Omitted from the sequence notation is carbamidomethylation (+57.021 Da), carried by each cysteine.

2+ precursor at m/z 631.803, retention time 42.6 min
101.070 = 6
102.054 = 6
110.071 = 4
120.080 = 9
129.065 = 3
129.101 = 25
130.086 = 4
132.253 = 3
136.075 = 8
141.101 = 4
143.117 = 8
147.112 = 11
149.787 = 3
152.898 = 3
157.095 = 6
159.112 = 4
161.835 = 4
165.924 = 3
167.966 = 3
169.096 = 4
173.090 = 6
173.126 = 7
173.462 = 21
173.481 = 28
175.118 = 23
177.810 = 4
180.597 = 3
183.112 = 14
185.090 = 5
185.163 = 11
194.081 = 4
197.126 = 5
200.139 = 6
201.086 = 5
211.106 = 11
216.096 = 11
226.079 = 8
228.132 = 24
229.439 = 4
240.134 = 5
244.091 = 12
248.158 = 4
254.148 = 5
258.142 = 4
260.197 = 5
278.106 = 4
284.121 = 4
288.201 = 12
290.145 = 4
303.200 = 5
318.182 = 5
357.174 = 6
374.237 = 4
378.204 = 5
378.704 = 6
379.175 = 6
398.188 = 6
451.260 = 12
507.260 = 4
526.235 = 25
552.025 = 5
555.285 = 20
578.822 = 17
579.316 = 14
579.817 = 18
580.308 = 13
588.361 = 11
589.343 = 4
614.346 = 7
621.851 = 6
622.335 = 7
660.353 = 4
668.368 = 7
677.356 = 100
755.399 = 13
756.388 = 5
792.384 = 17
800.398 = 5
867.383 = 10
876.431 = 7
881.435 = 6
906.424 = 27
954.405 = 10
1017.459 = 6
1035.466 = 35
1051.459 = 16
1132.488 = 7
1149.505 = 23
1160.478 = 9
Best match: INENDPEYLR, probability 99%
Chemical formula: C54H83N15O20
Calculated mass: 1261.5939 Da
Intensity explained: 38%
Bonds covered: 9 of 9
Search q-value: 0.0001
Observed mass: 1261.591 Da
Order taken from the database: none
Identified fragments: {"y1": 175.12, "y2": 288.20, "y3": 451.26, "y4": 580.31, "y5": 677.36, "y6": 792.38, "y7": 906.42, "y8": 1035.47, "y9": 1149.51, "b2": 228.13, "b3": 357.17, "y8-H2O": 1017.46, "y9-NH3": 1132.49, "b2-NH3": 211.11, "a2": 200.14, "immonium E": 102.05, "immonium Y": 136.08}

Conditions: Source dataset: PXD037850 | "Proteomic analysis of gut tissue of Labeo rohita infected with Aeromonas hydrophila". Sample source (organism): Labeo rohita. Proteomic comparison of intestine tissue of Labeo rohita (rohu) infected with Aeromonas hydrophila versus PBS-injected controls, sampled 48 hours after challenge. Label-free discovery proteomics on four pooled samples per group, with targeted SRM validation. Conditions of this sample: material: intestine tissue; treatment: vehicle (PBS injection); time: 48 hours post infection. The digest was prepared with trypsin. Spectra from Orbitrap Fusion, fragmentation method HCD.